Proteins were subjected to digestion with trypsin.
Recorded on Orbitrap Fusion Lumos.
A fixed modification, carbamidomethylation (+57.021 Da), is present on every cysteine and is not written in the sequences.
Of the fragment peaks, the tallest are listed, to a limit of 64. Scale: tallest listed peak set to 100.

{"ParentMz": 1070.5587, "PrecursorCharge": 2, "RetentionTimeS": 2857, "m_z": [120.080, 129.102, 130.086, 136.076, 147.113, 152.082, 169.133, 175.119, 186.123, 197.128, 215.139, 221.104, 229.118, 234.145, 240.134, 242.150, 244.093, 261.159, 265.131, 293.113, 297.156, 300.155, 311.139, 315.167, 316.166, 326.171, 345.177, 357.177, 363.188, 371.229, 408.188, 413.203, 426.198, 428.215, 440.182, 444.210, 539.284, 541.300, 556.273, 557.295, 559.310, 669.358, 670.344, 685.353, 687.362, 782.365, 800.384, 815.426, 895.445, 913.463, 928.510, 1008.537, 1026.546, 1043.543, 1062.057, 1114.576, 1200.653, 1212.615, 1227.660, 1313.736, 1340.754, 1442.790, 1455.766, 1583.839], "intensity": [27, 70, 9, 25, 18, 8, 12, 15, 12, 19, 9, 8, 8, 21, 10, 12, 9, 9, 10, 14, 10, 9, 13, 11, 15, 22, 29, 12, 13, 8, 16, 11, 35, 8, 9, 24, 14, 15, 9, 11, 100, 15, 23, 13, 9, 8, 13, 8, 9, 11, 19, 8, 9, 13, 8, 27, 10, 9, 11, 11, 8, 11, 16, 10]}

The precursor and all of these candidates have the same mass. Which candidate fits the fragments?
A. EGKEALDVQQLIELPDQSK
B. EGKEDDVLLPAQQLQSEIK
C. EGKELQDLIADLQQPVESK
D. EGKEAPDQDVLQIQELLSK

Answer C: EGKELQDLIADLQQPVESK.

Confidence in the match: 0.99
Fragment assignments: 129.102 y_1-H2O; 130.086 y_1-NH3; 147.113 y_1; 169.133 internal-PV-CO; 186.123 internal-GK; 197.128 internal-PV; 229.118 internal-DL; 234.145 y_2; 242.150 internal-LQ; 244.093 internal-QD; 297.156 b_3-H2O; 300.155 internal-IAD; 315.167 b_3; 326.171 internal-PVE; 345.177 y_3-H2O; 357.177 internal-LQD; 363.188 y_3; 371.229 internal-KEL; 413.203 internal-PVES; 426.198 b_4-H2O; 428.215 internal-ADLQ; 444.210 b_4; 539.284 b_5-H2O; 541.300 y_5-H2O; 557.295 b_5; 559.310 y_5; 669.358 y_6-H2O; 670.344 y_6-NH3; 685.353 b_6; 687.362 y_6; 782.365 b_7-H2O; 800.384 b_7; 815.426 y_7; 895.445 b_8-H2O; 913.463 b_8; 928.510 y_8; 1008.537 b_9-H2O; 1026.546 b_9; 1043.543 y_9; 1062.057 parent-NH3++; 1114.576 y_10; 1212.615 b_11; 1227.660 y_11; 1340.754 y_12; 1455.766 y_13; 1583.839 y_14